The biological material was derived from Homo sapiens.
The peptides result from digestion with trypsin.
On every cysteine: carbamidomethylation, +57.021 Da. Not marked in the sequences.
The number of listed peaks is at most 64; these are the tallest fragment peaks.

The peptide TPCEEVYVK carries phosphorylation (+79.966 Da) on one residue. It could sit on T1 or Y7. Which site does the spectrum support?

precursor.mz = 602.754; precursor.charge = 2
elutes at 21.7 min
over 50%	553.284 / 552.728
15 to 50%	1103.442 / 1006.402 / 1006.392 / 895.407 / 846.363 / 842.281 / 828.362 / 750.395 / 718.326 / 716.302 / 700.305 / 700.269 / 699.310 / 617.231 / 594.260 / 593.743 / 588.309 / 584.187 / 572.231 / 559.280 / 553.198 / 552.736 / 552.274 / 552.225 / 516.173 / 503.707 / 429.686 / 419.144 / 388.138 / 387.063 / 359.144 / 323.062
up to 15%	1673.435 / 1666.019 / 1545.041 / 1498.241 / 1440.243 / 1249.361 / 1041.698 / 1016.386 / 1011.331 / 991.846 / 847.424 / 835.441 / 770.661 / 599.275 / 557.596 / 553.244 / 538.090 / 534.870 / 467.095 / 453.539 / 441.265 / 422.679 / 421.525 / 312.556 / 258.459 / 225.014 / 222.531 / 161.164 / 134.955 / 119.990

Localization to Y7 is in line with y8++ at 552.225, b5 at 617.231 and y6 at 846.363; localization to T1 is not. Site = Y7; peptide = TPCEEVY(+79.97)VK.

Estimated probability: 99%
Assignments: 846.363 [y6], 1006.392 [y7], 503.707 [y7++], 1103.442 [y8], 552.225 [y8++], 359.144 [b3], 617.231 [b5], 716.302 [b6], 699.310 [y5-H2O], 700.305 [y5-NH3], 828.362 [y6-H2O], 593.743 [precursor-H2O++]